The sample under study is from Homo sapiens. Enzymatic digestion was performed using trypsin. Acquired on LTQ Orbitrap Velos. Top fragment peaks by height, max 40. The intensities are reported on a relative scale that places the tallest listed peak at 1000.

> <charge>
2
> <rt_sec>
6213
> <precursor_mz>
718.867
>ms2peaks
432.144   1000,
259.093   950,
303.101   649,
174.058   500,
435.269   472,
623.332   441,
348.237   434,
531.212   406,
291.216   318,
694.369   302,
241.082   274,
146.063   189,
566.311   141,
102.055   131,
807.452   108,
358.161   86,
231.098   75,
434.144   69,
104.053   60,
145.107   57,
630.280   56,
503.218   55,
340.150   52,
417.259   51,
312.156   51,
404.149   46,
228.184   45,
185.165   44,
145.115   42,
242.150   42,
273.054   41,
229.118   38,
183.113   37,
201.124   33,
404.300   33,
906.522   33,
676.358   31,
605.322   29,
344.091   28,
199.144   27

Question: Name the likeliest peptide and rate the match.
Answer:
* [+42.0106]-MEEVVIAGMSGK[+144.1021] - 99%

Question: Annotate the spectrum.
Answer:
291.22 → y1
348.24 → y2
435.27 → y3
566.31 → y4
623.33 → y5
694.37 → y6
807.45 → y7
906.52 → y8
174.06 → b1
303.10 → b2
432.14 → b3
531.21 → b4
630.28 → b5
417.26 → y3-H2O
605.32 → y5-H2O
676.36 → y6-H2O
146.06 → a1
404.15 → a3
503.22 → a4
199.14 → int VV
201.12 → int EV-CO
229.12 → int EV
231.10 → int EE-CO
241.08 → int EE-H2O
242.15 → int IAG
259.09 → int EE
340.15 → int EEV-H2O
358.16 → int EEV
102.06 → imm(E)
104.05 → imm(M)

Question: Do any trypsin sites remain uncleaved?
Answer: None.

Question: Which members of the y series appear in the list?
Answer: y1, y2, y3, y4, y5, y6, y7 and y8.

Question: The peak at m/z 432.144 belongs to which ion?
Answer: The peak at m/z 432.144 is the ion b3, which here means the first 3 residues (MEE), charge 1+.